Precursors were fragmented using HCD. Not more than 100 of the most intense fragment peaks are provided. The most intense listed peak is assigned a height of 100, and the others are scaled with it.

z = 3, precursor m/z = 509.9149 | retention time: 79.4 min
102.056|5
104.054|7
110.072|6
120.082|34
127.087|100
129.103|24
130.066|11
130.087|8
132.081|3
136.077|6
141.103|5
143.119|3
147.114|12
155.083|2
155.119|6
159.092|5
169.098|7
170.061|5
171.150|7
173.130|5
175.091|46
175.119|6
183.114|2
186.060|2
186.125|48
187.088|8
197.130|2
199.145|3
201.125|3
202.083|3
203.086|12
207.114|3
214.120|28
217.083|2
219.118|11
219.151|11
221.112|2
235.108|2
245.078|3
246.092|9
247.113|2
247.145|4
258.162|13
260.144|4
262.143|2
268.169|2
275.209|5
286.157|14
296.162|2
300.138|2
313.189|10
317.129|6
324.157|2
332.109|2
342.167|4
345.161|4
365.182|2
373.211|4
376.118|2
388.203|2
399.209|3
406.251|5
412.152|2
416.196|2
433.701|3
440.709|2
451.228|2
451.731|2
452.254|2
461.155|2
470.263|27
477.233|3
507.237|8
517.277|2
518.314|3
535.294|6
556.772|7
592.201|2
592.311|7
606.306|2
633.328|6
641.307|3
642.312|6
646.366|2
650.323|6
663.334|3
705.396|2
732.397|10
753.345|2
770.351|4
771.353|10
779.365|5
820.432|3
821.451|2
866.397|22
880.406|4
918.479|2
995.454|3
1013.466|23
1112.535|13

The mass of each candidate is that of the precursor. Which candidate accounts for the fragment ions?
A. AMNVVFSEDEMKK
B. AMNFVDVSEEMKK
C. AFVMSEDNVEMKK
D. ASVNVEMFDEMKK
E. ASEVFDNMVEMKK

The answer is A. In terms of matched b and y ions, the counts are 17 for A, 8 for B, 4 for C, 5 for D and 4 for E.

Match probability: 0.99
Fragment annotation: 147.114 -> y1, 275.209 -> y2, 406.251 -> y3, 535.294 -> y4, 650.323 -> y5, 779.365 -> y6, 866.397 -> y7, 433.701 -> y7 2+, 1013.466 -> y8, 507.237 -> y8 2+, 1112.535 -> y9, 556.772 -> y9 2+, 606.306 -> y10 2+, 663.334 -> y11 2+, 203.086 -> b2, 317.129 -> b3, 416.196 -> b4, 129.103 -> y1-H2O, 130.087 -> y1-NH3, 995.454 -> y8-H2O, 175.091 -> a2, 388.203 -> a4, 313.189 -> int. NVV, 332.109 -> int. SED, 345.161 -> int. MNV, 376.118 -> int. DEM, 461.155 -> int. SEDE, 102.056 -> E immonium, 104.054 -> M immonium, 120.082 -> F immonium